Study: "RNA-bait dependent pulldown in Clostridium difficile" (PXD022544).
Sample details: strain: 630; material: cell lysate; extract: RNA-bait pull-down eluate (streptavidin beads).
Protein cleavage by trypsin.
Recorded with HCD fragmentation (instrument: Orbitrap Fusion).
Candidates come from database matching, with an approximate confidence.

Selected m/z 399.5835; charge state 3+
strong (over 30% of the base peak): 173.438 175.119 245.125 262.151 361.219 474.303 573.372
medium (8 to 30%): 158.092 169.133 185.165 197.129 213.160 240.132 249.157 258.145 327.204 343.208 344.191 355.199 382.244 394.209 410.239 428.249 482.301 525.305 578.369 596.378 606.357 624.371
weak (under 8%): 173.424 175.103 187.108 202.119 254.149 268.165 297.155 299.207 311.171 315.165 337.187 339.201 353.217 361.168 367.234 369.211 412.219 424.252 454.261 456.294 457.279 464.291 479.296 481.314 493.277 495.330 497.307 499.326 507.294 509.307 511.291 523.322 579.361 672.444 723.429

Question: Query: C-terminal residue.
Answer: R, arginine.

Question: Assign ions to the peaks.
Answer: 175.119 y1 +R, 262.151 y2 +S, 361.219 y3 +V, 474.303 y4 +I, 573.372 y5 +V, 672.444 y6 +V, 258.145 b2 +EK, 315.165 b3 +G, 428.249 b4 +L, 525.305 b5 +P, 624.371 b6 +V, 158.092 y1-NH3, 245.125 y2-NH3, 343.208 y3-H2O, 344.191 y3-NH3, 456.294 y4-H2O, 457.279 y4-NH3, 240.132 b2-H2O, 297.155 b3-H2O, 410.239 b4-H2O, 507.294 b5-H2O, 254.149 b5-H2O^2+, 606.357 b6-H2O, 353.217 b7-H2O^2+, 497.307 a5, 596.378 a6, 169.133 int(PV-CO), 185.165 int(VI-CO), 187.108 int(VS), 197.129 int(PV), 213.160 int(VI), 268.165 int(GLP), 299.207 int(KGL), 367.234 int(GLPV)

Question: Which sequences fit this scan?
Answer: EKGLPVVIVSR 0.99

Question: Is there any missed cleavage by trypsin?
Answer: The peptide has 1, after K2.

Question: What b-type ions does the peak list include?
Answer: b2, b3, b4, b5 and b6.